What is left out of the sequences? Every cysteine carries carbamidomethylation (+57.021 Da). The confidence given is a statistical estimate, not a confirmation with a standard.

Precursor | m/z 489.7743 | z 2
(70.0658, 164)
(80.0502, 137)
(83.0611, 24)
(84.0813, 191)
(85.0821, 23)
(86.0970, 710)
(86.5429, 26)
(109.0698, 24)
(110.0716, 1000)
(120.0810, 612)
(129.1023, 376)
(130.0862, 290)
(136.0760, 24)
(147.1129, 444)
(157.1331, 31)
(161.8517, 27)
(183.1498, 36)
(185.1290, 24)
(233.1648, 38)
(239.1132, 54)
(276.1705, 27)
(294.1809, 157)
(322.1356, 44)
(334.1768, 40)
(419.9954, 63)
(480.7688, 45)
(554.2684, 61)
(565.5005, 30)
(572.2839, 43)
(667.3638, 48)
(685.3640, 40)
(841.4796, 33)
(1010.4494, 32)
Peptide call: HTGYLLFK (99%)
Modifications: none; Chemical formula: C48H71N11O11; Mass error: +0.6 ppm; Intensity explained: 84%; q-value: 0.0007; Protein: Putative metallophosphoesterase (NVIE_028520, A0A060HUL4); Residues: 79-86; Organism: Nitrososphaera viennensis; Observed mass: 977.534 Da; Stretches of unproven order: G3-L5
Fragment annotation: Imm-K-NH3 (84.08), Imm-L/I (86.10), Imm-H (110.07), Imm-F (120.08), y1-H2O (129.10), y1-NH3 (130.09), Imm-Y (136.08), y1 (147.11), b2 (239.11), y2-H2O (276.17), y2 (294.18), b6-H2O^2 (334.18), parent-H2O^2 (480.77), b5-H2O (554.27), b5 (572.28), b6 (685.36), y7 (841.48)

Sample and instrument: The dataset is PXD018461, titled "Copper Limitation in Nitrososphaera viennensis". The sample was taken from Nitrososphaera viennensis EN76. Sample conditions: strain: EN76; material: cells; treatment: copper limitation (TETA chelator); time: 13 days; extract: TRIzol protein extract. Proteins were proteolysed with trypsin. Measurements were performed with Q Exactive Plus as the instrument. Peaks come from MaxQuant's processed lists, in which most multiply charged fragments are given as 1+.